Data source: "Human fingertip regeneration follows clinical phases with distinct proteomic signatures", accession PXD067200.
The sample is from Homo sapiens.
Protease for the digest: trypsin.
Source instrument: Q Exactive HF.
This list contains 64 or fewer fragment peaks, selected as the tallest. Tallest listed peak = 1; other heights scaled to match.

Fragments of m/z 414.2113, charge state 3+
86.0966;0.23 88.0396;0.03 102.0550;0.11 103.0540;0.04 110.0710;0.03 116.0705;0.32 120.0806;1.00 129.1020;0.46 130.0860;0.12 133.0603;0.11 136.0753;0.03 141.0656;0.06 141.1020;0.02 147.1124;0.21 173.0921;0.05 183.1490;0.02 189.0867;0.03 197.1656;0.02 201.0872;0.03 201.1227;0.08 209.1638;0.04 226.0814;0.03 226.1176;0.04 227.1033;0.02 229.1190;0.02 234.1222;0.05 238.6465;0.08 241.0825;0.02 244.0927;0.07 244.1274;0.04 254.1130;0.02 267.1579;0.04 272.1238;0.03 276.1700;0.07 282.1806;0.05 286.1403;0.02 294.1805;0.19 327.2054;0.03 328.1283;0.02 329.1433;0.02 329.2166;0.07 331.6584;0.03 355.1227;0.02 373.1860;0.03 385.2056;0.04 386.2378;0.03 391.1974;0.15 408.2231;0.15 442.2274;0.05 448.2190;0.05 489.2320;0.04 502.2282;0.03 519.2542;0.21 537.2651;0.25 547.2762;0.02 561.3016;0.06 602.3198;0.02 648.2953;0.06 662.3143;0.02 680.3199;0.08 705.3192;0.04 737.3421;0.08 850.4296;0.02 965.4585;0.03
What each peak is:
immonium L/I 86.10
immonium D 88.04
immonium E 102.06
immonium F 120.08
y1-H2O 129.10
y1-NH3 130.09
y1 147.11
internal-GE(me)-CO 173.09
internal-GE(me) 201.09
internal-DL-CO 201.12
internal-EN-H2O 226.08
internal-DL 229.12
internal-EN 244.09
b4-NH3^2 244.13
b2 276.17
internal-DLG 286.14
y2 294.18
y5-H2O^2 331.66
b3-H2O 373.19
b3 391.20
y3 408.22
y4-H2O 519.25
y4 537.27
y9^2 547.28
b5 561.30
y5-H2O 662.31
y5 680.32
y6 737.34
y7 850.43
y8 965.46
Rank 1: FKDLGE(me)ENFK - 90%
Chemical formula: C57H85N13O18; Theoretical neutral mass: 1239.6136 Da; Precursor mass error: -1.2 ppm; Explained intensity: 71%; Bond coverage: 9 of 9; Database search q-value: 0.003; Order not shown by the fragments: none